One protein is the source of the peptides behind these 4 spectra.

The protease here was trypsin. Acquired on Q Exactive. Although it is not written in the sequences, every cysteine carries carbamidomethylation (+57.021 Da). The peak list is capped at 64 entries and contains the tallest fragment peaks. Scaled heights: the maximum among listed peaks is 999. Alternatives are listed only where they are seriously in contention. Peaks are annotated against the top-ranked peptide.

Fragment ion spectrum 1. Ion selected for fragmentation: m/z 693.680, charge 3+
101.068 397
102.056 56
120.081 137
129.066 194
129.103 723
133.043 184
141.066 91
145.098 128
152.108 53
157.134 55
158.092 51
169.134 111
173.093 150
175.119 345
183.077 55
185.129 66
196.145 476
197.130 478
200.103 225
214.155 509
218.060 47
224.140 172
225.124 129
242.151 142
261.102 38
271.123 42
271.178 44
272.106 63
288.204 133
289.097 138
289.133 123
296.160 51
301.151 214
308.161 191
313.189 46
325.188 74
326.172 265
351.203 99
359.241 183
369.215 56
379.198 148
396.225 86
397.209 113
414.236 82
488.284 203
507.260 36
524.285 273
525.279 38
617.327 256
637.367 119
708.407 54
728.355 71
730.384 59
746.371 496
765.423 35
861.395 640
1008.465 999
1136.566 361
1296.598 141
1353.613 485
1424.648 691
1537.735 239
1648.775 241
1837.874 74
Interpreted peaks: 175.12 (y1 +R) | 288.20 (y2 +L) | 359.24 (y3 +A) | 488.28 (y4 +E) | 617.33 (y5 +E) | 746.37 (y6 +E) | 861.40 (y7 +D) | 1008.47 (y8 +F) | 1136.57 (y9 +K) | 1296.60 (y10 +C) | 1353.61 (y11 +G) | 1424.65 (y12 +A) | 1537.74 (y13 +I) | 1837.87 (y16 +TAQ) | 242.15 (b2 +QL) | 414.24 (b4 +TA) | 158.09 (y1-NH3) | 271.18 (y2-NH3) | 728.36 (y6-H2O) | 1648.78 (y14-NH3) | 224.14 (b2-H2O) | 225.12 (b2-NH3) | 325.19 (b3-H2O) | 326.17 (b3-NH3) | 396.23 (b4-H2O) | 397.21 (b4-NH3) | 524.29 (b5-H2O) | 637.37 (b6-H2O) | 708.41 (b7-H2O) | 765.42 (b8-H2O) | 214.16 (a2) | 129.07 (int. AG) | 145.10 (int. TA-CO) | 157.13 (int. IA-CO) | 173.09 (int. TA) | 185.13 (int. IA) | 200.10 (int. AQ) | 218.06 (int. GC) | 289.10 (int. AGC) | 289.13 (int. CK) | 301.15 (int. TAQ) | 313.19 (int. AQI) | 102.06 (imm. E) | 120.08 (imm. F) | 133.04 (imm. C(cam))
Best hit: QLTAQIAGCKFDEEEALR, almost certain

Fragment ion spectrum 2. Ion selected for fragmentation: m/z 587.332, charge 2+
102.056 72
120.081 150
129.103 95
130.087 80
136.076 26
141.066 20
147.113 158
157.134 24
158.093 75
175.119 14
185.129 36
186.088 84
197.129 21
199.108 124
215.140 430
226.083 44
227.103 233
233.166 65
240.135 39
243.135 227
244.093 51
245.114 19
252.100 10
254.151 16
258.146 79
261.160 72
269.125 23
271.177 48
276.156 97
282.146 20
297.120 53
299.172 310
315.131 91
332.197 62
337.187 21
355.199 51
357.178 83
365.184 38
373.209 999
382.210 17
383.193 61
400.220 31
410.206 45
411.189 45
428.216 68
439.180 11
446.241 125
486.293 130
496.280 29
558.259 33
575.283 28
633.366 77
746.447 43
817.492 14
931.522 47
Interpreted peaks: 147.11 (y1 +K) | 276.16 (y2 +E) | 373.21 (y3 +P) | 486.29 (y4 +I) | 633.37 (y5 +F) | 746.45 (y6 +L) | 817.49 (y7 +A) | 931.52 (y8 +N) | 243.14 (b2 +IE) | 357.18 (b3 +N) | 428.22 (b4 +A) | 129.10 (y1-H2O) | 130.09 (y1-NH3) | 258.15 (y2-H2O) | 355.20 (y3-H2O) | 410.21 (b4-H2O) | 411.19 (b4-NH3) | 215.14 (a2) | 400.22 (a4) | 157.13 (int. AL-CO) | 158.09 (int. NA-CO) | 185.13 (int. AL) | 186.09 (int. NA) | 199.11 (int. PE-CO) | 226.08 (int. EN-H2O) | 227.10 (int. PE) | 233.17 (int. LF-CO) | 244.09 (int. EN) | 261.16 (int. LF) | 297.12 (int. ENA-H2O) | 299.17 (int. NAL) | 315.13 (int. ENA) | 332.20 (int. ALF) | 446.24 (int. NALF) | 102.06 (imm. E) | 120.08 (imm. F)
Best hit: IENALFIPEK, almost certain

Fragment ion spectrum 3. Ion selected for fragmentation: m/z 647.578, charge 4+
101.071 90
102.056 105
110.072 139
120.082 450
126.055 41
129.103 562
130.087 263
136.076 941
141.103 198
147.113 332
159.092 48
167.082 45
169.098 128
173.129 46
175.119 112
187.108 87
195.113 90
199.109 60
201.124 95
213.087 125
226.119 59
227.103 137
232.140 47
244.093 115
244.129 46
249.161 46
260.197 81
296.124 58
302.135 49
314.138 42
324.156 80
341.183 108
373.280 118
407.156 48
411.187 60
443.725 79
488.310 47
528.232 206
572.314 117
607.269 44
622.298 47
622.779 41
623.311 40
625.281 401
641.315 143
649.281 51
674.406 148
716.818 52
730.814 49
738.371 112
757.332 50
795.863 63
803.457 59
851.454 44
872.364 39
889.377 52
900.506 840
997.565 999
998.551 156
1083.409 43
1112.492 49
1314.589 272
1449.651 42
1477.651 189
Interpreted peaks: 147.11 (y1 +K) | 260.20 (y2 +I) | 373.28 (y3 +L) | 488.31 (y4 +D) | 674.41 (y6 +SV) | 803.46 (y7 +E) | 900.51 (y8 +P) | 997.57 (y9 +P) | 169.10 (b2 +AP) | 757.33 (b7) | 872.36 (b8 +D) | 1314.59 (b12) | 1477.65 (b13 +Y) | 795.86 (b14²⁺ +L) | 129.10 (y1-H2O) | 130.09 (y1-NH3) | 625.28 (b6-NH3) | 649.28 (b12-NH3²⁺) | 730.81 (b13-NH3²⁺) | 141.10 (a2) | 1449.65 (a13) | 187.11 (int. SV) | 195.11 (int. PP) | 199.11 (int. PE-CO) | 213.09 (int. PD) | 227.10 (int. PE) | 244.09 (int. NE) | 244.13 (int. DK) | 296.12 (int. PES-H2O) | 302.14 (int. SVD) | 314.14 (int. PES) | 324.16 (int. PPE) | 341.18 (int. PDK) | 407.16 (int. NEY) | 411.19 (int. PPES) | 528.23 (int. PESVD) | 641.32 (int. PESVDL) | 102.06 (imm. E) | 136.08 (imm. Y)
Best hit: APDKTEDDKANEYLPPESVDLIK, almost certain

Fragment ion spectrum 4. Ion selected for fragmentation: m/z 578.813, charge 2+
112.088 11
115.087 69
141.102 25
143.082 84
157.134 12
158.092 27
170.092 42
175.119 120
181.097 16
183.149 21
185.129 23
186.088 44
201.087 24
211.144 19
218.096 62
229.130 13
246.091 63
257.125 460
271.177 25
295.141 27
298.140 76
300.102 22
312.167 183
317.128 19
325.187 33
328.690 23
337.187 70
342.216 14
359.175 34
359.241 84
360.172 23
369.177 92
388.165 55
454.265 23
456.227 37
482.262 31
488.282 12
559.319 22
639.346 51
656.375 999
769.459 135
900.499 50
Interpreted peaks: 175.12 (y1 +R) | 359.24 (y3 +AL) | 488.28 (y4 +E) | 559.32 (y5 +A) | 656.38 (y6 +P) | 328.69 (y6²⁺) | 769.46 (y7 +I) | 900.50 (y8 +M) | 143.08 (b2 +AA) | 257.13 (b3 +N) | 388.17 (b4 +M) | 158.09 (y1-NH3) | 271.18 (y2-NH3) | 342.22 (y3-NH3) | 639.35 (y6-NH3) | 115.09 (a2) | 229.13 (a3) | 360.17 (a4) | 157.13 (int. AL-CO) | 183.15 (int. IP-CO) | 185.13 (int. AL) | 186.09 (int. AN) | 201.09 (int. AE) | 211.14 (int. IP) | 218.10 (int. NM-CO) | 246.09 (int. NM) | 298.14 (int. PAE) | 317.13 (int. ANM) | 359.18 (int. NMI) | 369.18 (int. PAEA) | 456.23 (int. NMIP) | 482.26 (int. PAEAL) | 112.09 (imm. R-NH3)
Best hit: AANMIPAEALR, almost certain

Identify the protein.
ABC3 transporter permease protein domain-containing protein (HMPREF9195_02081, A0AA87NNP9, Treponema medium).

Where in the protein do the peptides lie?
APDKTEDDKANEYLPPESVDLIK (66-88), QLTAQIAGCKFDEEEALR (117-134), IENALFIPEK (149-158), AANMIPAEALR (431-441).

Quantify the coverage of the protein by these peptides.
Coverage: 62 of 444 residues, 14%.